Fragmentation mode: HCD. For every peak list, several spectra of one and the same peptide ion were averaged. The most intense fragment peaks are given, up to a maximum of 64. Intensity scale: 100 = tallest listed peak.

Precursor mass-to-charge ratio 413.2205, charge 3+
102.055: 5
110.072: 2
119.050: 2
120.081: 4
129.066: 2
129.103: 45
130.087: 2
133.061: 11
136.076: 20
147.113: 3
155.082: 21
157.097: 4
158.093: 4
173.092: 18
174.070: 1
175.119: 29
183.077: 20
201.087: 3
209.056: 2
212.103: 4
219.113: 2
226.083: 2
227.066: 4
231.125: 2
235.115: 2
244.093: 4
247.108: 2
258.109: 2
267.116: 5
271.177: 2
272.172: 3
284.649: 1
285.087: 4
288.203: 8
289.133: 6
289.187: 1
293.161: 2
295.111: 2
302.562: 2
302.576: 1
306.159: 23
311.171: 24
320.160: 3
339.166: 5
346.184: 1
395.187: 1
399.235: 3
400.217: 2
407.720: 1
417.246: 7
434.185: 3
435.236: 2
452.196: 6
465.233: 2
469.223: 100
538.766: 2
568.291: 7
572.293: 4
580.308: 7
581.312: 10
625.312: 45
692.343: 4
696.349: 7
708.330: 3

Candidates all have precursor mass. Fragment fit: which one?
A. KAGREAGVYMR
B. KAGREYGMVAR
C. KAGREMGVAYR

The answer is A.

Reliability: 0.99
Fragment annotation: 175.119 = y1, 306.159 = y2, 469.223 = y3, 235.115 = y3++, 568.291 = y4, 284.649 = y4++, 625.312 = y5, 696.349 = y6, 158.093 = y1-NH3, 289.133 = y2-NH3, 452.196 = y3-NH3, 120.081 = b3-H2O++, 129.066 = internal AG, 129.103 = internal GV-CO, 157.097 = internal GV, 173.092 = internal EA-CO, 183.077 = internal EA-H2O, 201.087 = internal EA, 258.109 = internal EAG, 267.116 = internal YM-CO, 295.111 = internal YM, 320.160 = internal GVY, 102.055 = imm E, 136.076 = imm Y